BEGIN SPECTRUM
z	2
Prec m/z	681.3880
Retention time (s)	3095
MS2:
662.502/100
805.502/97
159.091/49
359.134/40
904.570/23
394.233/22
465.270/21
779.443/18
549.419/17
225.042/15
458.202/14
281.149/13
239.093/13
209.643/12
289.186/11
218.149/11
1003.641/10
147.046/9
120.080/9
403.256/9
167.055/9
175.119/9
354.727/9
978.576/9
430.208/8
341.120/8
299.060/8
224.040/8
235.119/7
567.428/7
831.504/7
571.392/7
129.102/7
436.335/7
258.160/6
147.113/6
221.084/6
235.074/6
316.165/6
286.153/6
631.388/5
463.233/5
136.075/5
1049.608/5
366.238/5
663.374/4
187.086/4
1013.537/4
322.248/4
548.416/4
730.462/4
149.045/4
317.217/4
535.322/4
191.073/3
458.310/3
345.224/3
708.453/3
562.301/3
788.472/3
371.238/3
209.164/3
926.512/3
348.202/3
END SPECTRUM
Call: GDWVVPHLLGLR
Confidence: 85%
Also possible: GDWVVPHLLGIR - 15%
I/L variants: identical fragment masses.
PTMs: none | Formula: C64H100N18O15 | Monoisotopic mass: 1360.7616 Da | Precursor error: -0.1 ppm | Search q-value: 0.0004 | Order taken from the database: G1-W3, G10-L11
Peak annotations (best match): [(805.502, "y7"), (159.091, "imm(W)"), (359.134, "b3"), (904.570, "y8"), (458.202, "b4"), (1003.641, "y9"), (403.256, "y7++"), (175.119, "y1"), (354.727, "y6++"), (430.208, "a4"), (341.120, "b3-H2O"), (571.392, "y5"), (631.388, "int. PHLLGL"), (458.310, "y4"), (345.224, "y3"), (708.453, "y6"), (788.472, "y7-NH3"), (348.202, "int. PHL")]
Looks chimeric with: ISM[Oxidation]SFPFAFVAK, 2+, precursor 680.85. Ions: y1 147.113, y2 218.149, y3 317.217, y5 535.322, y7 779.443, y8 926.512, y9 1013.537

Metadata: The proteins had been digested by trypsin. Tandem mass spectra were obtained on Q Exactive HF.